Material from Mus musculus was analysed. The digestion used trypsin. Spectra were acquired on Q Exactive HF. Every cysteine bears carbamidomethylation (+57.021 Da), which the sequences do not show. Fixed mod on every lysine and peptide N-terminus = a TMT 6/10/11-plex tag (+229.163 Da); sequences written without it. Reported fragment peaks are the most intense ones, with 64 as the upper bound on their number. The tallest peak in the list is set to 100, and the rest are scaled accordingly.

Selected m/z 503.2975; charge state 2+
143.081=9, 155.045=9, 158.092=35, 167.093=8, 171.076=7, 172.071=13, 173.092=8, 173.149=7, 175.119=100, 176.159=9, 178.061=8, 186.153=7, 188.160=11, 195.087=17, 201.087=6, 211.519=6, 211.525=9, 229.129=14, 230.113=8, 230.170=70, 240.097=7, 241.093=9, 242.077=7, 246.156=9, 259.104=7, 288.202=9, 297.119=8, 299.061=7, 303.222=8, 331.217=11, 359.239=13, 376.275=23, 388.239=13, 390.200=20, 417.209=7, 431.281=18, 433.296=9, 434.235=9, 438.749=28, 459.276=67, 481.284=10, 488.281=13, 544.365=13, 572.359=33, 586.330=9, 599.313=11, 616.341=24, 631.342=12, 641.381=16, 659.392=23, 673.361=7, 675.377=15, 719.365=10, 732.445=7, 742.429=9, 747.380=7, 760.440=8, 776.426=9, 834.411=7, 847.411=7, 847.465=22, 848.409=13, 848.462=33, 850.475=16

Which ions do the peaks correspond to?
[(158.092, "y1-NH3"), (173.092, "int(TA)"), (175.119, "y1"), (229.129, "y2-NH3"), (230.170, "tag ion"), (246.156, "y2"), (303.222, "a1"), (331.217, "b1"), (388.239, "b2"), (417.209, "y4-NH3"), (431.281, "a3"), (434.235, "y4"), (459.276, "b3"), (544.365, "a4"), (572.359, "b4"), (641.381, "b5-H2O"), (659.392, "b5"), (675.377, "y7"), (732.445, "a6"), (742.429, "b6-H2O"), (760.440, "b6")]

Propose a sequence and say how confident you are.
TGAISTAR
Posterior probability: 0.99
Other possibilities: none